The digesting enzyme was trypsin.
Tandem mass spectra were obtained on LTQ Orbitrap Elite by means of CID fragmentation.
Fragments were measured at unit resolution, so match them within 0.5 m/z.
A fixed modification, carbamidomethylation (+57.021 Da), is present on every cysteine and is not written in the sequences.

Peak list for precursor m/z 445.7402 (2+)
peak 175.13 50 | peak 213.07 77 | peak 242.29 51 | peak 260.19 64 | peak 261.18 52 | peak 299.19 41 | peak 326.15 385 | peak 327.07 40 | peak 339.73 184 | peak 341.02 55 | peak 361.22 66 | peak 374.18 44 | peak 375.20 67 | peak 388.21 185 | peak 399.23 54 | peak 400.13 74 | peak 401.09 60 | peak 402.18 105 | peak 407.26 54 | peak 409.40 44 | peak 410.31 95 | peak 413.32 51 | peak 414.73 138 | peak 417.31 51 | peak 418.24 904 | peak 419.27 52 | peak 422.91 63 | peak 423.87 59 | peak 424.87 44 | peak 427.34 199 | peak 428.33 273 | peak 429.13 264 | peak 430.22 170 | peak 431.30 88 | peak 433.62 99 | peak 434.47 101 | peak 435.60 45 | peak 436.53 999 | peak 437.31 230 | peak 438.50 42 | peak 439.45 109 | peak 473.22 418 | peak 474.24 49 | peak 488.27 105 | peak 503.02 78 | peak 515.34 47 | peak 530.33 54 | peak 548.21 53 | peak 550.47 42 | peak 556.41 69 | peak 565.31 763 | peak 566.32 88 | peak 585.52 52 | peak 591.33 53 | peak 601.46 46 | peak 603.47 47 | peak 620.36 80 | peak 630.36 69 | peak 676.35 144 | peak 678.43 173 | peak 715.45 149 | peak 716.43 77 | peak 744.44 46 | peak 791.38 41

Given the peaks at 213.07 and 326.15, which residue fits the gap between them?
Here the gap is 113.08, a match for leucine or isoleucine (L/I) with its residue mass of 113.08.

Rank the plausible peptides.
DPLFGSVR
Confidence in the match: firm, 99%

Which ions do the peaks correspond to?
prec-H2O++ at 436.53, y4 at 418.24, y5 at 565.31, b4 at 473.22, b3 at 326.15, y7++ at 388.21, y6++ at 339.73, y6 at 678.43, y5 isotope at 566.32, b2 at 213.07, y4-H2O at 400.13, y3 at 361.22, b5 at 530.33, y4 isotope at 419.27, y1 at 175.13, b4 isotope at 474.24

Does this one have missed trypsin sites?
No missed sites.

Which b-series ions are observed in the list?
b2, b3, b4 and b5.

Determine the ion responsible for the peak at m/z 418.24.
Ion: y4. m/z: 418.24. Corresponds to the last 4 residues (GSVR), charge 1+.